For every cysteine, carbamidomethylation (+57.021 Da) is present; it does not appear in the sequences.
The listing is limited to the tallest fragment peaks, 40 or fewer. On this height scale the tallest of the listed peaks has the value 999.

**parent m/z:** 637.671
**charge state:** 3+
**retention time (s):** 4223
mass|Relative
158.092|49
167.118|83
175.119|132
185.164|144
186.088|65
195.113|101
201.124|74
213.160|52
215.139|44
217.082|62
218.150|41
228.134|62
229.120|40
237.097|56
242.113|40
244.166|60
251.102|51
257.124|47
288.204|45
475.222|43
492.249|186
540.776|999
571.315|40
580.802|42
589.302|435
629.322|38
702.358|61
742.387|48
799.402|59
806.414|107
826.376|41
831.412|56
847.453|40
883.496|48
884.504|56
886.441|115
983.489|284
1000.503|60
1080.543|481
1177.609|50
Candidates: {"VLDTKNPALQEMAANAPK": "90%"}
Modified residues: none; Molecular formula: C82H139N23O27S; Calculated monoisotopic mass: 1909.9931 Da; Explained intensity: 9%; Backbone bonds with an ion: 5 of 17; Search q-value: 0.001; Protein: Histidine--tRNA ligase (hisS, Q1LLJ2); Protein positions: 214-231; Precursor neutral mass: 1909.991 Da; Stretches of unproven order: V1-L2, D3-Q10, A13-A16, P17-K18
Assigned peaks:
  244.166 y(2)
  571.315 y(6)
  702.358 y(7)
  831.412 y(8)
  213.160 b(2)
  185.164 a(2)

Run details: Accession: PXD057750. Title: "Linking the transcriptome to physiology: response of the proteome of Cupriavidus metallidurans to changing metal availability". Sample origin: Cupriavidus metallidurans CH34. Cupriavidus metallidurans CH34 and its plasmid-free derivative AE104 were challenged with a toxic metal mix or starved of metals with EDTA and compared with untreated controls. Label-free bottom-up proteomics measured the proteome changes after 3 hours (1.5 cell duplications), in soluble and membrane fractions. Sample conditions: medium: Tris-buffered mineral salt medium with sodium gluconate. Digest: trypsin. Data were collected with HCD fragmentation on Orbitrap Exploris 480.